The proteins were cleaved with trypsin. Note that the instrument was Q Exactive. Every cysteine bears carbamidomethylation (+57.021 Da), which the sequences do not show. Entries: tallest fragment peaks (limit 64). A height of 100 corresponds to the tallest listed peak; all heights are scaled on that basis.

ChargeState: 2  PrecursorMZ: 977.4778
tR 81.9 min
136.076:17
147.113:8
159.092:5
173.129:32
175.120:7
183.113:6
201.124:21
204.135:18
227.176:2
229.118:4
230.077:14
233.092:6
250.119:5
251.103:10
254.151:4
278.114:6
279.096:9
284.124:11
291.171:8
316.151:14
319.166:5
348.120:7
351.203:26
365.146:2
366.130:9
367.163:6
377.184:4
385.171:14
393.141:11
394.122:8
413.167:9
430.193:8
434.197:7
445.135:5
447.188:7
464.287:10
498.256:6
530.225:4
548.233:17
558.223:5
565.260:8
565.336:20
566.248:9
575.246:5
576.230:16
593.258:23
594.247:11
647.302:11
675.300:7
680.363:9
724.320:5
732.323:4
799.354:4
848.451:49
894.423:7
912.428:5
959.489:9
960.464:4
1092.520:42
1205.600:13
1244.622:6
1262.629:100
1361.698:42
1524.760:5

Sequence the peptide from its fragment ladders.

The precursor m/z of 977.4778 at charge 2+ translates to a neutral mass of 1952.941 Da.

y ions in order from the C-terminus, measured from water plus a proton (19.018):
y1 147.113: +128.095 = K
y2 204.135: +57.022 = G
y3 351.203: +147.068 = F
y4 464.287: +113.084 = L/I
y5 565.336: +101.049 = T
y6 680.363: +115.027 = D
y8 848.451: +168.088 = a gap that may be A + P (this step gives no order)
y10 1092.520: +244.069 = a gap that may be D + E, or M(+15.99) + P (this step gives no order)
y11 1205.600: +113.080 = L/I
y12 1262.629: +57.029 = G
y13 1361.698: +99.069 = V
y14 1524.760: +163.062 = Y
Whole peptide (MH+) minus the last y ion: 429.19 = residues not identified by this step

b series from the N-terminal end, starting value H+ (1.007):
b2 201.124: +200.117 = a gap that may be L/I + S, or T + V (this step gives no order)
b3 316.151: +115.027 = D
b4 430.193: +114.042 = N
b5 593.258: +163.065 = Y

Combined: [200.117 Da]DNYVGL[244.069 Da][168.088 Da]DTLFGK. These steps give only the mass of each gap. L = Leu or Ile.

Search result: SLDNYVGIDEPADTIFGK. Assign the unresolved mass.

Gap 200.117 -> SL (200.116)
Gap 244.069 -> DE (244.070)
Gap 168.088 -> PA (168.090)
The whole peptide comes to 1952.937 Da, against 1952.941 measured.

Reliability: confident
Peak labels: imm Y at 136.076; y(1) at 147.113; a(2) at 173.129; b(2)-H2O at 183.113; b(2) at 201.124; y(2) at 204.135; internal LD at 229.118; internal DN at 230.077; internal NY-CO at 250.119; internal NY at 278.114; internal PAD at 284.124; b(3) at 316.151; y(3) at 351.203; internal NYV at 377.184; internal PADT at 385.171; internal DNY at 393.141; b(4)-NH3 at 413.167; b(4) at 430.193; y(4) at 464.287; internal PADTI at 498.256; a(5) at 565.260; y(5) at 565.336; b(5)-H2O at 575.246; b(5)-NH3 at 576.230; b(5) at 593.258; b(6)-NH3 at 675.300; y(6) at 680.363; b(7)-NH3 at 732.323; y(8) at 848.451; y(9)-H2O at 959.489; y(9)-NH3 at 960.464; y(10) at 1092.520; y(11) at 1205.600; y(12)-H2O at 1244.622; y(12) at 1262.629; y(13) at 1361.698; y(14) at 1524.760